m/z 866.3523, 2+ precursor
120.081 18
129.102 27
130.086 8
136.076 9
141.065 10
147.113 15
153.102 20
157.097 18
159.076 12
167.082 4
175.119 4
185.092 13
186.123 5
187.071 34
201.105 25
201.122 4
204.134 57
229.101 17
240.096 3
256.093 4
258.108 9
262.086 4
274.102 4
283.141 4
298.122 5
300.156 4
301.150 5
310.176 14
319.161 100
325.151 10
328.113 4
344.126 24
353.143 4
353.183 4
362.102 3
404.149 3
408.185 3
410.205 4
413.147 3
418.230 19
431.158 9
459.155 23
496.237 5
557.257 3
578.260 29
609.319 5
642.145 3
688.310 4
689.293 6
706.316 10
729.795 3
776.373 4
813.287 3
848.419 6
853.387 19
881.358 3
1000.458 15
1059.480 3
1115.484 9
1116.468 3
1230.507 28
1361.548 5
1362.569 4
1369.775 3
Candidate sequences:
* ADSPMDDFFQC[Carbamidomethyl]VN[Deamidated]GK (prob. 99%)
Mods: carbamidomethylation on C11 and deamidation on N13 | Formula: C73H106N18O27S2 | Theoretical neutral mass: 1730.6916 Da | Precursor mass error: -0.9 ppm | Bond coverage: 13 of 14 | From protein: Complement factor I (CFI, P05156) | Location: 219-233 | Organism: Homo sapiens | Precursor neutral mass: 1730.690 Da | Order taken from the database: A1-D2
Annotated peaks: 120.08 [F immonium]; 129.10 [y1-H2O]; 130.09 [y1-NH3]; 147.11 [y1]; 157.10 [internal-SP-CO]; 159.08 [a2]; 167.08 [internal-SP-H2O]; 185.09 [internal-SP]; 186.12 [y2-H2O]; 187.07 [b2]; 201.11 [internal-PM-CO]; 204.13 [y2]; 229.10 [internal-PM]; 256.09 [b3-H2O]; 274.10 [b3]; 301.15 [y3-H2O]; 319.16 [y3]; 344.13 [internal-PMD]; 353.14 [b4-H2O]; 362.10 [internal-MDD]; 418.23 [y4]; 431.16 [internal-DSPM]; 459.16 [internal-PMDD]; 578.26 [y5]; 689.29 [y6-NH3]; 706.32 [y6]; 853.39 [y7]; 1000.46 [y8]; 1115.48 [y9]; 1230.51 [y10]; 1361.55 [y11]

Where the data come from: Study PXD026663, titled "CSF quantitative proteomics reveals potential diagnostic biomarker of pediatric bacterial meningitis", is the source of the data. Sampled organism(s): Homo sapiens. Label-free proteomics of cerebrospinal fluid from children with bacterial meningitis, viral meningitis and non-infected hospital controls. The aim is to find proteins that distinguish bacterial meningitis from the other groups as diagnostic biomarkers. Experimental condition: material: cerebrospinal fluid. Proteins were proteolysed with trypsin. Instrument: Q Exactive. The peak lists were processed by MaxQuant, which moves fragments of known charge to their 1+ m/z.